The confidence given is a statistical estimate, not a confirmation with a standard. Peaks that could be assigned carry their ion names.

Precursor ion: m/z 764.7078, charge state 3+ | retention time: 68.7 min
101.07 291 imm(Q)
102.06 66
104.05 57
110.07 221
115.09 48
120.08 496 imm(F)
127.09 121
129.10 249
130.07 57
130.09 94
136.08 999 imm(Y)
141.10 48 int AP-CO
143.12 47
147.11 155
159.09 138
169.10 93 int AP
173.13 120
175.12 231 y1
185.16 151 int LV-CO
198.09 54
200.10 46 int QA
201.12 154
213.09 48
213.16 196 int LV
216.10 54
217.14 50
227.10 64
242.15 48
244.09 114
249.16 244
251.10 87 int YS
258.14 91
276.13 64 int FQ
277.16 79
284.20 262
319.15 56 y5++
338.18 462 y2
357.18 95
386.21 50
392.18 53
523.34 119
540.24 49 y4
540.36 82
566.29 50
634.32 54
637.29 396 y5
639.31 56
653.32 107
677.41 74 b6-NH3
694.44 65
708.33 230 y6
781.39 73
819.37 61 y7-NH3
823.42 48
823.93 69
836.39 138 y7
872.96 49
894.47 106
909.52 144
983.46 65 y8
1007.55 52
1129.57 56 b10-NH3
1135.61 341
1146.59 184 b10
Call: [+43.0058]-RGPLVKYSSDYFQAPSDYR (confidence 95%)
Formula: C103H150N28O32
Theoretical neutral mass: 2291.0971 Da
Share of listed intensity explained: 51%
Cleavages seen: 8 of 18

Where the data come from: The sample was prepared from Homo sapiens. Conditions of this sample: material: exosomes. Proteins were proteolysed with trypsin. How were the ions fragmented? By HCD.